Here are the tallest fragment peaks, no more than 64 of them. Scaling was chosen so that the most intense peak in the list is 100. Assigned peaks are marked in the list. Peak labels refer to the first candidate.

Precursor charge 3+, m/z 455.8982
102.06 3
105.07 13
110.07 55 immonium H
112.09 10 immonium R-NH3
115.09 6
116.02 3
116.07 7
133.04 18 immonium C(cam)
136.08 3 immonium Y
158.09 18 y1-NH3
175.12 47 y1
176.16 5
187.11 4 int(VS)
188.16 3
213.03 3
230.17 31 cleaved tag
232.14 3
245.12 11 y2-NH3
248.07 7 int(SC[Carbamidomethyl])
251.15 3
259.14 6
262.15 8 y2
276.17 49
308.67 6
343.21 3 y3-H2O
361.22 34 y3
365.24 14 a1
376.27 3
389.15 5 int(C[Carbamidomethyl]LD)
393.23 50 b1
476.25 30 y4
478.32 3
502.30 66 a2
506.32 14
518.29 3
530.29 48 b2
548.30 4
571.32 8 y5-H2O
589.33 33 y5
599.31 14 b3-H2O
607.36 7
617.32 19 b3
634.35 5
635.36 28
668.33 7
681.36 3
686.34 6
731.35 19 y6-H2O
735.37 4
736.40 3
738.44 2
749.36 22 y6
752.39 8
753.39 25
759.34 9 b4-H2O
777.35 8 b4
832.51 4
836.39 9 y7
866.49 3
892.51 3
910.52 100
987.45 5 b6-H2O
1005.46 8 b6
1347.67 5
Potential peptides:
1. [TMT6plex]-YHSC[Carbamidomethyl]LDVSR - firm
Elemental formula: C55[13C]4H93N16[15N]O18S | Calculated mass: 1364.6710 Da | Precursor error: +1.3 ppm | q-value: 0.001 | Observed mass: 1364.673 Da

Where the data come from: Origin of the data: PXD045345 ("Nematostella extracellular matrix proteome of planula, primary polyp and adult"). The sample derives from Nematostella vectensis. Sample details: material: decellularized mesoglea (extracellular matrix). Proteolytic enzyme: trypsin. Data acquired on Q Exactive.